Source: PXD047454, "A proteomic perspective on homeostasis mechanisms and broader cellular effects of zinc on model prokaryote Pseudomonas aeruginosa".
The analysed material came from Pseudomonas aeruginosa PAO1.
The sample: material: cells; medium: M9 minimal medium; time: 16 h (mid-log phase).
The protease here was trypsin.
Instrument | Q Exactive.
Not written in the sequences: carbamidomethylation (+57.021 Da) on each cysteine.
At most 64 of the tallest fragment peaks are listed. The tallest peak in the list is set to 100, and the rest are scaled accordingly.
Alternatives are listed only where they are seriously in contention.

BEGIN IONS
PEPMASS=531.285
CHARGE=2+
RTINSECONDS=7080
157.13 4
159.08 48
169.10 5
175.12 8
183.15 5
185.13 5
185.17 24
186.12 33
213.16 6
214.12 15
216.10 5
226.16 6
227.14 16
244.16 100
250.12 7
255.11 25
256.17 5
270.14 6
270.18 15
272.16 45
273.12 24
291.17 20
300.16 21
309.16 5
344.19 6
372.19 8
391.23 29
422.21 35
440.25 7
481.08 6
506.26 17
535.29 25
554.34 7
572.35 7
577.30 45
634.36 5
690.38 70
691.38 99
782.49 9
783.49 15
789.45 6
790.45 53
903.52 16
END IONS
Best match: GTNVLADFPK - 0.99
Formula: C48H76N12O15
Theoretical neutral mass: 1060.5553 Da
Matched intensity: 56%
Bond coverage: 7 of 9
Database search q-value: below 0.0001
From protein: NAD-specific glutamate dehydrogenase (gdhB, Q9HZE0)
Residues: 512-521
Species: Pseudomonas aeruginosa
Precursor neutral mass: 1060.555 Da
Order not shown by the fragments: G1-T2, P9-K10
Interpreted peaks:
m/z 157.13: LA-CO internal
m/z 159.08: b2
m/z 185.13: LA internal
m/z 185.17: VL-CO internal
m/z 186.12: NV-CO internal
m/z 213.16: VL internal
m/z 214.12: NV internal
m/z 216.10: TN internal
m/z 226.16: y2-H2O
m/z 227.14: y2-NH3
m/z 244.16: y2
m/z 255.11: b3-H2O
m/z 273.12: b3
m/z 300.16: LAD internal
m/z 344.19: a4
m/z 372.19: b4
m/z 391.23: y3
m/z 506.26: y4
m/z 577.30: y5
m/z 690.38: y6
m/z 789.45: y7